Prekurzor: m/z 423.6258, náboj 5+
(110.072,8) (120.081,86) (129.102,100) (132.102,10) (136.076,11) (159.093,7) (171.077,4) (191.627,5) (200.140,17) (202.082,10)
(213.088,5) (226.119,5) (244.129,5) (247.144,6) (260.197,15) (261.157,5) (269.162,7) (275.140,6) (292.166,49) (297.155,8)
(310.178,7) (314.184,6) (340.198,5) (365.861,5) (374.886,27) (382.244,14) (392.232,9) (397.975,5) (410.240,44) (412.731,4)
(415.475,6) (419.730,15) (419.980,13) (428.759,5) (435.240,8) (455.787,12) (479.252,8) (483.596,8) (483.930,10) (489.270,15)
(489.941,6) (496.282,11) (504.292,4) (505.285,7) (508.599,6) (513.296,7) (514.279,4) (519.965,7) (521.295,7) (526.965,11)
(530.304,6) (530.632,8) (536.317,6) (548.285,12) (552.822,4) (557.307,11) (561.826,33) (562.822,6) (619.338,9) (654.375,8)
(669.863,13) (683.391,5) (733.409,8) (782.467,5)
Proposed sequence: EGKIFSNTDPDKKWKAHL [99%]
Modified residues: none | Error: -1.4 ppm | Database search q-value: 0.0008 | From protein: Endoribonuclease LACTB2 (LACTB2, Q53H82) | Position in protein: 271-288 | Observed mass: 2113.093 Da | Order taken from the database: E1-N7, W14-K15
Assigned peaks:
m/z 132.102: y1
m/z 269.162: y2
m/z 340.198: y3
m/z 654.375: y5
m/z 782.467: y6
m/z 455.787: y7 2+
m/z 513.296: y8 2+
m/z 561.826: y9 2+
m/z 374.886: y9 3+
m/z 619.338: y10 2+
m/z 669.863: y11 2+
m/z 504.292: y8-H2O 2+
m/z 552.822: y9-H2O 2+
m/z 297.155: b3-H2O
m/z 410.240: b4-H2O
m/z 557.307: b5-H2O
m/z 110.072: H immonium
m/z 120.081: F immonium
m/z 159.093: W immonium

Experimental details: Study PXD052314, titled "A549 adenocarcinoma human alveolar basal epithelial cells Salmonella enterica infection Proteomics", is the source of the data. The study covers Escherichia coli and Homo sapiens. Prep note: protease digestion skipped. Spectra were recorded on Orbitrap Exploris 480 using HCD fragmentation.